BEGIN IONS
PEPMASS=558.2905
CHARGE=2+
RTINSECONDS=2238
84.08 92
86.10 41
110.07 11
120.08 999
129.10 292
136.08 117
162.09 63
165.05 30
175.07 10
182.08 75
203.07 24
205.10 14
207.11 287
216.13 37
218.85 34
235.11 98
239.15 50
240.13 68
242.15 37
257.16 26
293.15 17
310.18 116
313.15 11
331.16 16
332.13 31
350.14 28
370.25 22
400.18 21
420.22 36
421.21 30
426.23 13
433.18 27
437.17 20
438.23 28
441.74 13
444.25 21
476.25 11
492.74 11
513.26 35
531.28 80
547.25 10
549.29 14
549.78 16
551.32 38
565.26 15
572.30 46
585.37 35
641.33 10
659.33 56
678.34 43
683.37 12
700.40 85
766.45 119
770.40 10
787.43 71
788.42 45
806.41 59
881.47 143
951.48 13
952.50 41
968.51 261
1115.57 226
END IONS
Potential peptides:
  FSDSKIQKY, probability 99%
Chemical formula: C51H78N12O16; Precursor error: +0.5 ppm; Share of listed intensity explained: 72%; Cleavages seen: 8 of 8; Measured neutral mass: 1114.566 Da; Stretches of unproven order: none
Annotated peaks:
| m/z | ion |
|---|---|
| 182.08 | y1 |
| 310.18 | y2 |
| 438.23 | y3 |
| 551.32 | y4 |
| 766.45 | y6 |
| 881.47 | y7 |
| 968.51 | y8 |
| 235.11 | b2 |
| 350.14 | b3 |
| 437.17 | b4 |
| 565.26 | b5 |
| 678.34 | b6 |
| 806.41 | b7 |
| 293.15 | y2-17 |
| 420.22 | y3-18 |
| 421.21 | y3-17 |
| 951.48 | y8-17 |
| 332.13 | b3-18 |
| 547.25 | b5-18 |
| 331.16 | b6-17^2 |
| 207.11 | a2 |
| 549.78 | precursor-17^2 |
| 1115.57 | precursor |
| 175.07 | int SD-28 |
| 203.07 | int SD |
| 216.13 | int SK |
| 242.15 | int IQ |
| 257.16 | int QK |
| 370.25 | int KIQ |
| 444.25 | int DSKI |
| 84.08 | K-17 immonium |
| 86.10 | L/I immonium |
| 120.08 | F immonium |
| 136.08 | Y immonium |

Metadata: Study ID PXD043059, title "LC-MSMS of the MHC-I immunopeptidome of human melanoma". The sample was prepared from Homo sapiens. Sample conditions: extract: MHC class I immunoprecipitated peptides. Protease digestion: not performed. The experiment used orbitrap as its mass spectrometer.